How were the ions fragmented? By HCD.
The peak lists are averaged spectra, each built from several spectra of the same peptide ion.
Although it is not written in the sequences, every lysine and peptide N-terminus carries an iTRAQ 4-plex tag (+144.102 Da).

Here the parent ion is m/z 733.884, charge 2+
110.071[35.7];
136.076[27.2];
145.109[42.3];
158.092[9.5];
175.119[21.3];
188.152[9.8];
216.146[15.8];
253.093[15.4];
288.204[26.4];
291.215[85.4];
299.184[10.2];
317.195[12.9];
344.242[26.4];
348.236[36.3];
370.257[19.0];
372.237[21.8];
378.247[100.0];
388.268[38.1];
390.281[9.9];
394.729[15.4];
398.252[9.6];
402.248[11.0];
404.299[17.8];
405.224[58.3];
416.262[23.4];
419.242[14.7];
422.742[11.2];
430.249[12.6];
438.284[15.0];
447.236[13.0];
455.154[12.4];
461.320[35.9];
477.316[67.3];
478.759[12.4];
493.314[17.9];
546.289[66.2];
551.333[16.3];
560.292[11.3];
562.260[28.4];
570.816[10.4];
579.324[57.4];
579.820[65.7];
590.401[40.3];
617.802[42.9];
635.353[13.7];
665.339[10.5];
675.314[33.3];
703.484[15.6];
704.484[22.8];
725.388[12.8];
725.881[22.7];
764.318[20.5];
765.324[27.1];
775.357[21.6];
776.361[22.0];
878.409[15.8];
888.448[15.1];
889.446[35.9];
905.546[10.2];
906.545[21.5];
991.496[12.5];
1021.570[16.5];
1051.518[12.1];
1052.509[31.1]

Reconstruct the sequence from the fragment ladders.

The precursor ion at m/z 733.884 carries charge 2+, so its neutral mass is 1465.753 Da.

We read the y series from the C-terminus, starting from water plus a proton (19.018):
y1 175.119: +156.101 = R
y2 288.204: +113.085 = L/I
y4 546.289: +258.085 = tentatively E + E
y6 775.357: +229.068 = maybe D + N; order not shown
y7 888.448: +113.091 = L/I
y8 1051.518: +163.070 = Y
Going from the last y ion to the whole peptide (MH+): 415.24 = maybe D + R, after taking off the terminal +144.10; order not shown

Beginning at a proton (1.007), read the b ions from the N-terminus:
b1 216.146: +215.139 = A with the terminal +144.10
b2 317.195: +101.049 = T
b3 416.262: +99.067 = V
b4 579.324: +163.062 = Y

From these steps alone: ATVYL(229.068 Da)(258.085 Da)LR. L = Leu or Ile.

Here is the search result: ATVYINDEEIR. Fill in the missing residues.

- ND: calculated 229.070, observed 229.068
- EE: calculated 258.085, observed 258.085
Total: 1465.753 Da calculated, 1465.753 Da from the precursor.

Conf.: 99%
Assignments: imm. Y 136.076; cleaved tag 145.109; y1-NH3 158.092; y1 175.119; a1 188.152; b1 216.146; y2 288.204; b2-H2O 299.184; b2 317.195; a3 388.268; b3-H2O 398.252; b3 416.262; y4 546.289; a4 551.333; b4 579.324; y10-NH3++ 617.802; y6 775.357; y7 888.448; y8 1051.518